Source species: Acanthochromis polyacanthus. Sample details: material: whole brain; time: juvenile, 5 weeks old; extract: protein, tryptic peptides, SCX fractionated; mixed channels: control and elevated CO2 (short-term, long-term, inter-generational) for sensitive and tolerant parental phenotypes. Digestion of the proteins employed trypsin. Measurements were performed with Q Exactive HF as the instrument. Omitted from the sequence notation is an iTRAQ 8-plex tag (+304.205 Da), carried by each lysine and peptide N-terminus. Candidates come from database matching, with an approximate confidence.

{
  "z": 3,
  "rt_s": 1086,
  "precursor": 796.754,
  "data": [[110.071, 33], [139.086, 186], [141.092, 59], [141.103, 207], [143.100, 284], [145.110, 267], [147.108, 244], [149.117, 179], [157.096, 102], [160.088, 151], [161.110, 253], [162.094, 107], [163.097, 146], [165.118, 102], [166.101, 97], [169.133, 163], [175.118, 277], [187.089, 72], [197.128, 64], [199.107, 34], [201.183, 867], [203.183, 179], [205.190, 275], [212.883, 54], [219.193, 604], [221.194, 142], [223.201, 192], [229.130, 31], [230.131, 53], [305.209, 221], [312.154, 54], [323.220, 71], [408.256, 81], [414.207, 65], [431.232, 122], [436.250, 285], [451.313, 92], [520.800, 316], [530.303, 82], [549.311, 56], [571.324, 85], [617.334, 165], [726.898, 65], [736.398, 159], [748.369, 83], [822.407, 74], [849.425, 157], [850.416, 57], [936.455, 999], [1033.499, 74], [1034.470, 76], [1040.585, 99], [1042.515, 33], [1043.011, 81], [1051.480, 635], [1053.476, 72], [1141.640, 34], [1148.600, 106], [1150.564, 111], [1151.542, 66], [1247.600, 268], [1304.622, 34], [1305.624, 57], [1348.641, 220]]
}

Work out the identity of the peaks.
y1 +R 175.118
y4 +GQA 431.232
y5 +V 530.303
y6 +S 617.334
y7 +M 748.369
y8 +T 849.425
y9 +S 936.455
y10 +N(deam) 1051.480
y11 +V 1150.564
y12 +P 1247.600
y13 +T 1348.641
b1 +M 436.250
b4 +KGD 1040.585
b4²⁺ 520.800
b5 +T 1141.640
b5²⁺ 571.324
b8²⁺ +PVN(deam) 726.898
y2-NH3 229.130
y4-NH3 414.207
a1 408.256
internal-PVN(deam) 312.154
intact tag 305.209

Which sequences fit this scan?
1. MKGDTPVN(deam)STMSVGQAR (confident)